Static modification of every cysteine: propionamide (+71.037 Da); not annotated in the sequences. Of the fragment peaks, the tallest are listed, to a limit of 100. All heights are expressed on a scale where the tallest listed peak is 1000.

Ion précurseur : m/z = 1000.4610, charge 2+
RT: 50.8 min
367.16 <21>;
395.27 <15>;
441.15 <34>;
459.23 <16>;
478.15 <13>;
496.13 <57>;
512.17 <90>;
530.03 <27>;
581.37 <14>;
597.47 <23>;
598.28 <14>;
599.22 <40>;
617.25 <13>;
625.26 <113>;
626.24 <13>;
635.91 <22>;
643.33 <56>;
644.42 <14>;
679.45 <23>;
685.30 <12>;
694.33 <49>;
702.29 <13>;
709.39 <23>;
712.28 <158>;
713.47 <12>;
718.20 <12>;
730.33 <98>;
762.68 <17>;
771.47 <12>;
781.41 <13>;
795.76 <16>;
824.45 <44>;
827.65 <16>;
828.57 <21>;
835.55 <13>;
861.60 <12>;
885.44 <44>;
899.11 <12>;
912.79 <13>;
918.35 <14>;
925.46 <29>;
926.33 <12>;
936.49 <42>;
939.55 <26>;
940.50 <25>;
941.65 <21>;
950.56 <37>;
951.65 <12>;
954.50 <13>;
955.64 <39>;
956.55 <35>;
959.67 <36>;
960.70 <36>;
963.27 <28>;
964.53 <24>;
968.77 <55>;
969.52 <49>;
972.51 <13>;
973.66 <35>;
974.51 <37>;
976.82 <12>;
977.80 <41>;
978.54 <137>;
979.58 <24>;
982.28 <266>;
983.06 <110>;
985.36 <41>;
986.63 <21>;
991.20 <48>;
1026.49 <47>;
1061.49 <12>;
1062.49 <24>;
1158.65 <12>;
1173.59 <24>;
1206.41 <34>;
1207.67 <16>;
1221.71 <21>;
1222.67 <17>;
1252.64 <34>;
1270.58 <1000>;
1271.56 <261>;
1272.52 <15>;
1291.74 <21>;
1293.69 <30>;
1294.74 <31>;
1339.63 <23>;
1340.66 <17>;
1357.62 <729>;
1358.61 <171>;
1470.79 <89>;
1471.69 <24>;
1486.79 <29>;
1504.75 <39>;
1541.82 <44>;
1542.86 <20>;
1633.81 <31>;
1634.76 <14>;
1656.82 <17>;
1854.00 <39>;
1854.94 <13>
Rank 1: ETLDALSPM[Oxidation]TTDNVEGYK, 0.99
Elemental formula: C84H134N20O34S | Precursor mass error: -0.9 ppm | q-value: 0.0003 | Species: Clostridioides difficile | Stretches of unproven order: E1-T2, L3-D4, N13-V14, G16-K18
Matched peaks:
- 367.16: y3
- 441.15: b4-H2O
- 496.13: y4
- 512.17: b5-H2O
- 625.26: b6-H2O
- 626.24: b6-H2O iso1
- 635.91: y11++
- 643.33: b6
- 644.42: b6 iso1
- 679.45: y12++
- 709.39: y6
- 712.28: b7-H2O
- 713.47: b7-H2O iso1
- 730.33: b7
- 824.45: y7
- 885.44: y16++
- 925.46: y8
- 926.33: y8 iso1
- 974.51: b9
- 1026.49: y9
- 1173.59: y10
- 1252.64: y11-H2O
- 1270.58: y11
- 1271.56: y11 iso1
- 1291.74: b12
- 1339.63: y12-H2O
- 1357.62: y12
- 1358.61: y12 iso1
- 1470.79: y13
- 1471.69: y13 iso1
- 1486.79: b14-H2O
- 1504.75: b14
- 1541.82: y14
- 1542.86: y14 iso1
- 1633.81: b15
- 1634.76: b15 iso1

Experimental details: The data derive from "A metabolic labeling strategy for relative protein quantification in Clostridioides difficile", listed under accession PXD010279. The material is from Clostridioides difficile 630. Experimental condition: strain: 630Δerm; material: cells; extract: cytosolic protein fraction; medium: brain heart infusion (BHI) complex medium; time: late exponential phase; internal standard: 15N-labelled cells grown on 15N-CDCM. Proteins were cut into peptides with trypsin. MS instrument: LTQ Orbitrap Velos | fragmentation: CID. Fragment m/z values are accurate only to about 0.5.